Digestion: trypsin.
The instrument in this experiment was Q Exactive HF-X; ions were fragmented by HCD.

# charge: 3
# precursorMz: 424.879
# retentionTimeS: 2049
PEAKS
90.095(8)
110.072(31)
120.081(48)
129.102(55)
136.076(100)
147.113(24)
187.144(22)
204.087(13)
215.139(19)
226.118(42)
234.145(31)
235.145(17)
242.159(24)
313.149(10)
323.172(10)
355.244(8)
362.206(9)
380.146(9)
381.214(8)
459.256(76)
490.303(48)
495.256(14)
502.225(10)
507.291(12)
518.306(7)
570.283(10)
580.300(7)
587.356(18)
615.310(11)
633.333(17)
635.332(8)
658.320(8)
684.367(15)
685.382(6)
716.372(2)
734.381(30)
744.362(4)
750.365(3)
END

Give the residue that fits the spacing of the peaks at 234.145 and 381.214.
The two peaks differ by 147.069; this matches phenylalanine (F), residue mass 147.068.

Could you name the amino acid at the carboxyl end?
K, lysine.

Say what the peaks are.
147.11 y1, 234.15 y2, 381.21 y3, 495.26 y4, 658.32 y5, 502.23 b5, 615.31 b6, 129.10 y1-H2O, 313.15 b3-H2O, 120.08 imm F, 136.08 imm Y

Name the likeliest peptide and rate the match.
SDKGNLYNFSK
Certainty: very high
Other candidates: n/a
Apparently also in the isolation window: KTLFPPQPQSK (3+, m/z 424.24): 362.21 y3, 459.26 y4, 490.30 b4, 587.36 b5, 684.37 y6